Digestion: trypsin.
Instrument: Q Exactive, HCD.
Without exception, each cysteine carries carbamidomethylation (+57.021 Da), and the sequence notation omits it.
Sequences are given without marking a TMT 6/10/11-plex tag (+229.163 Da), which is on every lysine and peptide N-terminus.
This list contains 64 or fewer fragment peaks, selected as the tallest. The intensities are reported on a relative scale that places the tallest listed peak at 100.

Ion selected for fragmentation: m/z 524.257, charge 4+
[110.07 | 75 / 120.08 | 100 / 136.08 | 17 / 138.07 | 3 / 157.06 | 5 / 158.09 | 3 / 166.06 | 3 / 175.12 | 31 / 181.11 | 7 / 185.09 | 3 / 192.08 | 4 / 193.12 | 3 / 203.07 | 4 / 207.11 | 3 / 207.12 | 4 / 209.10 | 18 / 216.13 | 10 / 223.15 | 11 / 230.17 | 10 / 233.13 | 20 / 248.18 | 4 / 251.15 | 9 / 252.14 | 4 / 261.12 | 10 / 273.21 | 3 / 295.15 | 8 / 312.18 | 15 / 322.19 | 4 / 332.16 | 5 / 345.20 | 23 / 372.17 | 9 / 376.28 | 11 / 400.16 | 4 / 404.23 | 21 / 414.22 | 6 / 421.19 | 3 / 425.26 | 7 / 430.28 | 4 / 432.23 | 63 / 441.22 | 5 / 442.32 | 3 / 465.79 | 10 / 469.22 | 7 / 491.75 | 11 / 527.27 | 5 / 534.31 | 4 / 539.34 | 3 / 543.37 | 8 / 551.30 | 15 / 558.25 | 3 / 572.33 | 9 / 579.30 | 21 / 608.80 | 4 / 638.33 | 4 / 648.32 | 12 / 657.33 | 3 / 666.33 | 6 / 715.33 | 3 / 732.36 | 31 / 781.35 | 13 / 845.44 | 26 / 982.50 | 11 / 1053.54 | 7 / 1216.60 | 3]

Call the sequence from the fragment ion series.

Converting the precursor at m/z 524.257 (4+) to neutral mass gives 2092.999 Da.

y series, reading in from the C-terminus, initial value water plus a proton (19.018):
y1 175.12: +156.10 = R
y2 312.18: +137.06 = H
y3 425.26: +113.08 = L/I
y4 572.33: +147.07 = F
y5 732.36: +160.03 = C(+57.02)
y6 845.44: +113.08 = L/I
y7 982.50: +137.06 = H
y8 1053.54: +71.04 = A
y9 1216.60: +163.06 = Y
Intact peptide (MH+) less the final y ion: 877.41 = residues left unassigned

b series read N-terminus first; origin at a proton (1.007):
b1 345.20: +344.19 = D with the terminal +229.16
b2 432.23: +87.03 = S
b3 579.30: +147.07 = F
b4 666.33: +87.03 = S
b5 781.35: +115.02 = D

Joining the ladders at b 781.35 and y 1216.60: 97.06 = P

Peptide matched to the spectrum: DSFSDPYAHICFLHR, computed mass 2092.999 Da. Caveat: nothing in these steps tells L from I.

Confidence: confident, 99%
Identified fragments:
ion	m/z
immonium H	110.07
immonium F	120.08
immonium Y	136.08
y1-NH3	158.09
y1	175.12
int. AH-CO	181.11
int. SD	203.07
int. AH	209.10
int. HI-CO	223.15
cleaved tag	230.17
int. PY-CO	233.13
int. HI	251.15
int. PY	261.12
y2-NH3	295.15
y2	312.18
int. AHI	322.19
int. PYA	332.16
b1	345.20
int. YAH	372.17
a2	404.23
b2-H2O	414.22
int. ICF	421.19
y3	425.26
b2	432.23
int. PYAH	469.22
y7^2	491.75
y8^2	527.27
a3	551.30
int. HICF	558.25
y4	572.33
b3	579.30
y9^2	608.80
a4	638.33
b4-H2O	648.32
y10^2	657.33
b4	666.33
y5-NH3	715.33
y5	732.36
b5	781.35
y6	845.44
y7	982.50
y8	1053.54
y9	1216.60